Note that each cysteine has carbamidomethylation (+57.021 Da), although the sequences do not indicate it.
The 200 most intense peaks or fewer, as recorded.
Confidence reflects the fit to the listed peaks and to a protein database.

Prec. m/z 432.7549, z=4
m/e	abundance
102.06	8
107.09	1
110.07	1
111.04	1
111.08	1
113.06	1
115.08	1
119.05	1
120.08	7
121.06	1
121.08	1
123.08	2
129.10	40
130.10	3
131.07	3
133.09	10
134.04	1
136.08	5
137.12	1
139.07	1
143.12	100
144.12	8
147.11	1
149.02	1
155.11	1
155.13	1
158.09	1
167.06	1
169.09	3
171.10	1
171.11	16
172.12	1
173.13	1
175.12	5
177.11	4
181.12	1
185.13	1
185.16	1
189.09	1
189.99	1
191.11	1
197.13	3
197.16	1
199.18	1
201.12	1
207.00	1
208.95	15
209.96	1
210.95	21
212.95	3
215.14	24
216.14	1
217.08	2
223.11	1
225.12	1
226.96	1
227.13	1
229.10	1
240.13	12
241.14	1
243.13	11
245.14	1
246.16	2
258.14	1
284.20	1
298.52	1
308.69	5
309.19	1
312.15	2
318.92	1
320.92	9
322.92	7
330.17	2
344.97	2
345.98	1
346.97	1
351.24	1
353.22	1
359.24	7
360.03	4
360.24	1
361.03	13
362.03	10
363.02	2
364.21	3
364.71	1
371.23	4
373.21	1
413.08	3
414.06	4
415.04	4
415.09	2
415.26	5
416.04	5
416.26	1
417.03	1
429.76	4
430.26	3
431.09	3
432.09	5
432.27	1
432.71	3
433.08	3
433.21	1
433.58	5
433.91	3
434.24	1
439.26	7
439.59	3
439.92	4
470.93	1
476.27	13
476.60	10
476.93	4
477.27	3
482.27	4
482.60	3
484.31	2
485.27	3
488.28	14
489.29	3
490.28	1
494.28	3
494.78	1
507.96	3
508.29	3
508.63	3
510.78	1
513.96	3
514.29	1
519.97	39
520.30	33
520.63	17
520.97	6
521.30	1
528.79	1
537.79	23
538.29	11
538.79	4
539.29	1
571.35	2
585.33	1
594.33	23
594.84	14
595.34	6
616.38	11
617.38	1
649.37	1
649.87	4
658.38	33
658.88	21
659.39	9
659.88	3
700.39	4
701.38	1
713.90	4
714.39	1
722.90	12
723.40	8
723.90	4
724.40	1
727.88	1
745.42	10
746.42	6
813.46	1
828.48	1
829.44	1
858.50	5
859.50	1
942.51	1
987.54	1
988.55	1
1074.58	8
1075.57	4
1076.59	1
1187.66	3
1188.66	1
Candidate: GILEKISEIEKEIAR
ID confidence: secure, 99%
Mods: none
Chemical formula: C76H134N20O25
Monoisotopic mass: 1726.9829 Da
Precursor mass error: +4.4 ppm
Backbone bonds with an ion: 13 of 14
Species: Homo sapiens
Measured neutral mass: 1726.990 Da
Residues the ladder does not order: G1-I2
Interpreted peaks: immonium E (102.06), a2 (143.12), a2 13C (144.12), y1-NH3 (158.09), b2 (171.11), b2 13C (172.12), int(IS-CO) (173.13), y1 (175.12), int(IA) (185.13), int(SE-CO) (189.09), int(IS) (201.12), int(LE-CO) (215.14), int(LE-CO) 13C (216.14), int(SE) (217.08), int(LE-H2O) (225.12), int(EK-H2O) (240.13), int(EK-H2O) 13C (241.14), int(LE) (243.13), y2 (246.16), int(EK) (258.14), b3 (284.20), y5++ (308.69), y5++ 13C (309.19), int(ISE-H2O) (312.15), int(ISE) (330.17), y3 (359.24), y3 13C (360.24), y6-H2O++ (364.21), y6-H2O++ 13C (364.71), b7++ (371.23), y6++ (373.21), y7++ (429.76), y7++ 13C (430.26), y11+++ (439.26), y11+++ 13C (439.59), y11+++ 13C2 (439.92), y12+++ (482.27), y12+++ 13C (482.60), int(ILEK) (484.31), y8-H2O++ (485.27), y4 (488.28), y4 13C (489.29), y8++ (494.28), y8++ 13C (494.78), y13+++ (519.97), y13+++ 13C (520.30), y13+++ 13C2 (520.63), y13+++ 13C3 (520.97), y9-H2O++ (528.79), y9++ (537.79), y9++ 13C (538.29), y9++ 13C2 (538.79), y9++ 13C3 (539.29), y10-H2O++ (585.33), y10++ (594.33), y10++ 13C (594.84), y10++ 13C2 (595.34), y5 (616.38), y5 13C (617.38), y11-H2O++ (649.37), y11-NH3++ (649.87), y11++ (658.38), y11++ 13C (658.88), y11++ 13C2 (659.39), y11++ 13C3 (659.88), y12-H2O++ (713.90), y12++ (722.90), y12++ 13C (723.40), y12++ 13C2 (723.90), y12++ 13C3 (724.40), y6 (745.42), y6 13C (746.42), y7 (858.50), y7 13C (859.50), y8 (987.54), y8 13C (988.55), y9 (1074.58), y9 13C (1075.57), y10 (1187.66), y10 13C (1188.66)

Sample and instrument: Sample: Homo sapiens. Experimental condition: material: prostate tissue (FFPE radical prostatectomy); extract: whole cell protein extract, SAX fractionated; method: Super-SILAC spike-in reference, Q Exactive. Proteolysis: trypsin. MS/MS fragmentation: HCD.